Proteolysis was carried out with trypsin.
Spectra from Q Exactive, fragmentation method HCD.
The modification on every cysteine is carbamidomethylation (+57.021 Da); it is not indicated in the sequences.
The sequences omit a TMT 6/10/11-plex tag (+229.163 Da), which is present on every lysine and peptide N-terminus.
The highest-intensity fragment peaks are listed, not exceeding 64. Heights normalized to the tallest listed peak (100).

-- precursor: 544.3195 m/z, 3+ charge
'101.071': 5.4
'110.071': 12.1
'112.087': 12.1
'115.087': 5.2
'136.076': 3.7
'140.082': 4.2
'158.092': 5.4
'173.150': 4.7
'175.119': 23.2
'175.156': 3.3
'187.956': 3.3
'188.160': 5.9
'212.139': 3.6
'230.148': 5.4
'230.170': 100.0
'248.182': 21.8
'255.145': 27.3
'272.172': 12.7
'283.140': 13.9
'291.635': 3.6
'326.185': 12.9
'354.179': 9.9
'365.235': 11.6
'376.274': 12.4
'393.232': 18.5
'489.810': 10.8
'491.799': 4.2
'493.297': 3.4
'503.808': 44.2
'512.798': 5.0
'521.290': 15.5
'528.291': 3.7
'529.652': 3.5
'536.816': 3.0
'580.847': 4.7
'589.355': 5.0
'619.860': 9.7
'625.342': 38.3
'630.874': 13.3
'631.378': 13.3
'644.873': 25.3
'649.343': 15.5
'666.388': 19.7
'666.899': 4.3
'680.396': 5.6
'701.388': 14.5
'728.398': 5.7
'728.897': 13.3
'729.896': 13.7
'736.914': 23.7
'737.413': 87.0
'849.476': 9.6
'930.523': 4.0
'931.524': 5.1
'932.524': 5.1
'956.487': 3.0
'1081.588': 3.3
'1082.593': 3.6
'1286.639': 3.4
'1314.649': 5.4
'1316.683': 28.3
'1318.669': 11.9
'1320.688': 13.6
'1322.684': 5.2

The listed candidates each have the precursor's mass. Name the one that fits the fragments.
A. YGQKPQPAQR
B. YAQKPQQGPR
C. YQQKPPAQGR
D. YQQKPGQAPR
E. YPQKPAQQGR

D fits best.

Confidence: 99%
Explained peaks: 175.119 is y1; 272.172 is y2; 528.291 is y5; 625.342 is y6; 491.799 is y7++; 619.860 is y9++; 393.232 is b1; 521.290 is b2; 649.343 is b3; 503.808 is b4++; 580.847 is b6++; 644.873 is b7++; 680.396 is b8++; 158.092 is y1-NH3; 255.145 is y2-NH3; 326.185 is y3-NH3; 365.235 is a1; 493.297 is a2; 283.140 is PGQ internal; 354.179 is PGQA internal; 101.071 is imm Q; 112.087 is imm R-NH3; 136.076 is imm Y; 230.170 is whole tag